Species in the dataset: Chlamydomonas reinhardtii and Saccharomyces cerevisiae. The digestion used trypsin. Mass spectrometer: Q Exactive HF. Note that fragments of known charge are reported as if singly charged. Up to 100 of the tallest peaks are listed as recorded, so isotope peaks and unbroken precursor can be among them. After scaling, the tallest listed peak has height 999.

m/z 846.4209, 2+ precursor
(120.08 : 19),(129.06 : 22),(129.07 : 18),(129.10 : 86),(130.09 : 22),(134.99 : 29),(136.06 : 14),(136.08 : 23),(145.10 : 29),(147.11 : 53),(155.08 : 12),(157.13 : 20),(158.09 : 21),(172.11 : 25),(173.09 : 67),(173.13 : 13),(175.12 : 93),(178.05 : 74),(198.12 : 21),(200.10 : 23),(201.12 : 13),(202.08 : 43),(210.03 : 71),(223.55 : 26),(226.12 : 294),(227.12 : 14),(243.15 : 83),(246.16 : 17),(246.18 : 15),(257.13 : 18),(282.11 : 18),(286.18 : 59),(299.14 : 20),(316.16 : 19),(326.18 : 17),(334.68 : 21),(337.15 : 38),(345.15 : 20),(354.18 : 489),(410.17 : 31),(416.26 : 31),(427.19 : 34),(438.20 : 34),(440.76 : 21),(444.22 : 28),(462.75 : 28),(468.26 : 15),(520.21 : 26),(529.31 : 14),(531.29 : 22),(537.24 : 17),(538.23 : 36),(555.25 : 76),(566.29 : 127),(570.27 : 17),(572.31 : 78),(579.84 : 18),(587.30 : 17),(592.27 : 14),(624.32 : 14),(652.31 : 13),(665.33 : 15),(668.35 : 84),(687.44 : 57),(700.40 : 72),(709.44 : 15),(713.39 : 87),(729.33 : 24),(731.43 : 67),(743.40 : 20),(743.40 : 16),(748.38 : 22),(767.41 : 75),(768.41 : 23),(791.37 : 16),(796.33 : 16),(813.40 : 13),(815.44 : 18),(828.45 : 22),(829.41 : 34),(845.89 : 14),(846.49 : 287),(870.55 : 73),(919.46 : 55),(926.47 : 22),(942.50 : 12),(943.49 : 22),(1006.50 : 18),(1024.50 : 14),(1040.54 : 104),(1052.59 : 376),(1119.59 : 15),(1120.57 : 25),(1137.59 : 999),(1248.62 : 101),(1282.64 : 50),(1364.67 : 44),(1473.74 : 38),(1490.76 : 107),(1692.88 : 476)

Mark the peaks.
572.31 (y6); 700.40 (y7 +K); 815.44 (y8 +D); 943.49 (y9 +Q); 1040.54 (y10 +P); 1137.59 (y11 +P); 1490.76 (y14 +PQQ); 202.08 (b2 +SN); 299.14 (b3 +P); 427.19 (b4 +Q); 555.25 (b5 +Q); 652.31 (b6 +P); 201.12 (y2-H2O); 926.47 (y9-NH3); 1119.59 (y11-H2O); 1120.57 (y11-NH3); 1248.62 (y12-NH3); 624.32 (y12-H2O 2+); 1473.74 (y14-NH3); 282.11 (b3-NH3); 410.17 (b4-NH3); 537.24 (b5-H2O); 538.23 (b5-NH3); 226.12 (int(PAG)); 257.13 (int(AGQ)); 354.18 (int(PQQ)); 438.20 (int(PPQD)); 566.29 (int(PPQDK)); 227.12 (int(PAG) iso1)

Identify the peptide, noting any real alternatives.
SNPQQPPQDKPAGQSI [confident]